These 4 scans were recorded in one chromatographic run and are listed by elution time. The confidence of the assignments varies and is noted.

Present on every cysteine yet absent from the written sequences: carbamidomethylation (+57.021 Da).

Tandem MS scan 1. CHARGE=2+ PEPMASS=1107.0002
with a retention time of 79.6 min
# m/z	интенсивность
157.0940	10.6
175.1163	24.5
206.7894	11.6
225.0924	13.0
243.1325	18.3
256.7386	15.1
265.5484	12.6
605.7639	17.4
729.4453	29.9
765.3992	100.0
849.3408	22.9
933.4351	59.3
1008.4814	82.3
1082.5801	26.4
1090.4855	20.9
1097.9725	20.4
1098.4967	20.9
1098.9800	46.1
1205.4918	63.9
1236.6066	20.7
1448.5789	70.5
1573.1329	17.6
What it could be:
* MTDTERDQIDQDAQIFMR (0.90)
Elemental formula: C90H145N27O34S2
Bonds covered: 7 of 17
Protein's organism: Homo sapiens
Measured neutral mass: 2211.986 Da
Order not shown by the fragments: M1-D3, T4-D7, Q11-D12, A13-M17
Ion assignments: 175.1163 = y1, 765.3992 = y6, 849.3408 = b7, 933.4351 = y15^2+, 1008.4814 = y8, 1090.4855 = b9, 1097.9725 = prec-H2O^2+, 1098.4967 = prec-NH3^2+, 1205.4918 = b10, 1236.6066 = y10, 1448.5789 = b12

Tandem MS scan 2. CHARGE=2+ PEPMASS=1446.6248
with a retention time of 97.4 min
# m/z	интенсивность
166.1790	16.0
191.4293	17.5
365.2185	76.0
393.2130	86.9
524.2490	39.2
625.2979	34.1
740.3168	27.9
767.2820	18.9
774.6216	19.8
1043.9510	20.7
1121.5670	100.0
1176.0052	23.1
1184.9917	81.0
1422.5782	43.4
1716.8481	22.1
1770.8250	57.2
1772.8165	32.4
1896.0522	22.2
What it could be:
* [Gln->pyro-Glu]-QPAIMPGQSYGLEDGSCSYKDFSESR (0.60)
Measured neutral mass: 2891.235 Da
Ion assignments: 365.2185 = a4, 393.2130 = b4, 524.2490 = b5, 625.2979 = y5, 740.3168 = y6, 1043.9510 = y18^2+, 1176.0052 = y21-H2O^2+, 1184.9917 = y21^2+, 1422.5782 = y12

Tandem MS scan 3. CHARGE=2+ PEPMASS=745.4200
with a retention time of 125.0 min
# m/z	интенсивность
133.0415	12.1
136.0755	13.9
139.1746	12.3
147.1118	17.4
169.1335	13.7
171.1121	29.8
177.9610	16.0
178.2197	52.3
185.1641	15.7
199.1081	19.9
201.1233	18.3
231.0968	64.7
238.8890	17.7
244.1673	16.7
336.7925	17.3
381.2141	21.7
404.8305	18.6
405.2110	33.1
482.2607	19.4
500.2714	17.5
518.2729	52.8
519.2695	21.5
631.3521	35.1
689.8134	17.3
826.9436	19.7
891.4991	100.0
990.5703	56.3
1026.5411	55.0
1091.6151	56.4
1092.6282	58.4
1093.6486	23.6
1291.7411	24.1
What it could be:
* TPSLTVFLLGQSAR (0.90)
Elemental formula: C67H112N18O20
Bonds covered: 6 of 13
Protein's organism: Homo sapiens
Measured neutral mass: 1488.825 Da
Order not shown by the fragments: T1-P2, S3-L4, F7-L8, G10-R14
Ion assignments: 171.1121 = a2, 199.1081 = b2, 201.1233 = internal-SL, 381.2141 = b4-H2O, 482.2607 = b5-H2O, 500.2714 = b5, 518.2729 = y5, 631.3521 = y6, 891.4991 = y8, 990.5703 = y9, 1091.6151 = y10, 1092.6282 = y10 M+1, 1291.7411 = y12

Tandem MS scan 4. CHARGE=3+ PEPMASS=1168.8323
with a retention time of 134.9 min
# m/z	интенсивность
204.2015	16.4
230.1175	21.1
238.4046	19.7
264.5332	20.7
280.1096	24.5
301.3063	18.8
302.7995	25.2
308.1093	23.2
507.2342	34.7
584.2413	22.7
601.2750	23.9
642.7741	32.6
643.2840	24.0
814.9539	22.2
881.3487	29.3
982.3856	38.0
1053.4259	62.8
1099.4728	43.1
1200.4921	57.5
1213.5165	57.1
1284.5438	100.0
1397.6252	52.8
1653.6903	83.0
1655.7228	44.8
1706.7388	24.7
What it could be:
* [Gln->pyro-Glu]-QTFTGHESDINAICFFPNGNAFATGSDDATCR (0.90)
Elemental formula: C149H214N42O53S2
Bonds covered: 10 of 31
Protein's organism: Homo sapiens
Measured neutral mass: 3503.475 Da
Order not shown by the fragments: Q1-I10, C14-F16, P17-A21, G25-D28, A29-R32
Ion assignments: 507.2342 = y4, 601.2750 = internal-PNGNAF, 642.7741 = b12^2+, 881.3487 = y8, 982.3856 = y9, 1053.4259 = y10, 1099.4728 = b10, 1200.4921 = y11, 1213.5165 = b11, 1284.5438 = b12, 1397.6252 = b13, 1653.6903 = y16

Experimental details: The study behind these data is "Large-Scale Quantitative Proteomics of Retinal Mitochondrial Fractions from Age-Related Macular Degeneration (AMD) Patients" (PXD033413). The sample comes from Homo sapiens. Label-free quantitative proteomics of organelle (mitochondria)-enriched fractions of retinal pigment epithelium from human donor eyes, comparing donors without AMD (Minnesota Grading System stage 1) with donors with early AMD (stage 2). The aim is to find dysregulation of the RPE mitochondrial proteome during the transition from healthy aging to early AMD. The protease used was trypsin. Instrument: Orbitrap Fusion Lumos.